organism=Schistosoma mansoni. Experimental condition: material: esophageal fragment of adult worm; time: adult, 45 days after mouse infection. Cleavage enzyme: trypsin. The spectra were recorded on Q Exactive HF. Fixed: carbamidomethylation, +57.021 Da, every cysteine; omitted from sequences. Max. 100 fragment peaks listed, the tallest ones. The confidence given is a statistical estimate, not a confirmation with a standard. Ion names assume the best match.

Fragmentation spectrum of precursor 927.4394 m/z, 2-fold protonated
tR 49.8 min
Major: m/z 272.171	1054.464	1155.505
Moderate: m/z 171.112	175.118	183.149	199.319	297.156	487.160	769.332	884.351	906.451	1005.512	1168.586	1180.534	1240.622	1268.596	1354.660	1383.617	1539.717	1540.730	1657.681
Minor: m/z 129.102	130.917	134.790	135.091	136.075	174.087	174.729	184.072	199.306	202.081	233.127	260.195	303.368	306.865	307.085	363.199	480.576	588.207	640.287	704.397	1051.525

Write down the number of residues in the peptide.
The peptide has 17 residues.

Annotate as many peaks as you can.
imm(Y) (136.075) | a2 (174.087) | y1 (175.118) | b2-H2O (184.072) | b2 (202.081) | b3-H2O (297.156) | y3 (363.199) | y6 (704.397) | y8 (906.451) | y9 (1005.512) | y10 (1168.586) | y14 (1539.717)

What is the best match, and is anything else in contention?
NSIGENAYVSDEIVTSR (prob. 90%)
Looks chimeric with: TPNCDITGLDEGNMYR (2+, m/z 928.40): b5 (588.207) | y5 (640.287) | y6 (769.332) | y7 (884.351) | y9 (1054.464) | y10 (1155.505) | y11 (1268.596) | y12 (1383.617) | y14 (1657.681)